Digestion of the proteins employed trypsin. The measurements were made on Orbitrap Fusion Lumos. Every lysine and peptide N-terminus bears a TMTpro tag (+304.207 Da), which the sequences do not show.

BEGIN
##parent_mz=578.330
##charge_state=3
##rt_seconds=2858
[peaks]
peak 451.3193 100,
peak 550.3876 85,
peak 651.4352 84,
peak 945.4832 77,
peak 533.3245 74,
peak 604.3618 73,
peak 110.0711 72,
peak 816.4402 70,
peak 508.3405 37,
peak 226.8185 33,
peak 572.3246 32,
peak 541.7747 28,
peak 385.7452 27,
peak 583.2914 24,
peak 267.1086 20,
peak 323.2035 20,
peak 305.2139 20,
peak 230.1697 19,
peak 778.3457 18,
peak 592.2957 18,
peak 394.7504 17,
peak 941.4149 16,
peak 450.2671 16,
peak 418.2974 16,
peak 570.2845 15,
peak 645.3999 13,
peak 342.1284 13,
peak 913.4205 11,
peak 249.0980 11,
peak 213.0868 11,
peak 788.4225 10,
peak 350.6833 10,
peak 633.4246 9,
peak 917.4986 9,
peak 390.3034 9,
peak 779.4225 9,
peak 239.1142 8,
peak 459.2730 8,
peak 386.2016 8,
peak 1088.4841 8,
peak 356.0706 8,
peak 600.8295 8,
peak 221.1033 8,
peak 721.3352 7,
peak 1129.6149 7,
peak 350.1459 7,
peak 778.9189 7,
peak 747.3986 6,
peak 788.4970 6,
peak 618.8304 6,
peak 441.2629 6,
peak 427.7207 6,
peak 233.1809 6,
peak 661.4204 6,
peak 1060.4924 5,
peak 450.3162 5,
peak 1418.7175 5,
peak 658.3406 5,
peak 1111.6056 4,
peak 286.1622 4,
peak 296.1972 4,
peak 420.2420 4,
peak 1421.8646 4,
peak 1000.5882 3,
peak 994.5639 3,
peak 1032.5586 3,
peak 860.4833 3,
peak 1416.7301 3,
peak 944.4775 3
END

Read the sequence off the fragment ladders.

A precursor at m/z 578.330 with charge 3+ means a neutral mass of 1731.968 Da.

Stepping through the y ions from the C-terminus, beginning from water plus a proton (19.018):
y1 451.3193: +432.3015 = K(+304.21)
y2 550.3876: +99.0683 = V
y3 651.4352: +101.0476 = T
y4 788.4970: +137.0618 = H
y6 1032.5586: +244.0616 = perhaps D + E (order unknown)
y7 1129.6149: +97.0563 = P
Spacing between the final y ion and MH+: 603.36 = perhaps L/I + W, after taking off the terminal +304.21 (order unknown)

b series read N-terminus first; origin at a proton (1.007):
b1 418.2974: +417.2901 = L/I with the terminal +304.21
b2 533.3245: +115.0271 = D
b3 604.3618: +71.0373 = A
b5 816.4402: +212.0784 = perhaps D + P (order unknown)
b6 945.4832: +129.0430 = E

Joining the ladders at b 816.4402 and y 1032.5586: 115.02 = D

The matched peptide reads IDAPDEHTVK and has a calculated mass of 1731.965 Da. Telling L from I takes more than these masses.

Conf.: 99%
Fragment matches: imm H (110.07) | int PD (213.09) | int HT-H2O (221.10) | int HT (239.11) | int EH-H2O (249.10) | int EH (267.11) | whole tag (305.21) | int PDE (342.13) | y4-H2O++ (385.75) | a1 (390.30) | y4++ (394.75) | b1 (418.30) | y5-H2O++ (450.27) | y1 (451.32) | y5++ (459.27) | b2 (533.32) | b7++ (541.77) | y2 (550.39) | precursor-H2O+++ (572.32) | b8-H2O++ (583.29) | b8++ (592.30) | y8++ (600.83) | b3 (604.36) | y3-H2O (633.42) | y3 (651.44) | y9++ (658.34) | y4 (788.50) | b5 (816.44) | b6 (945.48) | y6 (1032.56) | y7-H2O (1111.61) | y7 (1129.61)
Likely co-fragmented peptide: DGEDGYFHGK [z=3] - y2 (508.34) | y3 (645.40) | b4 (721.34) | b6 (941.41) | b7 (1088.48)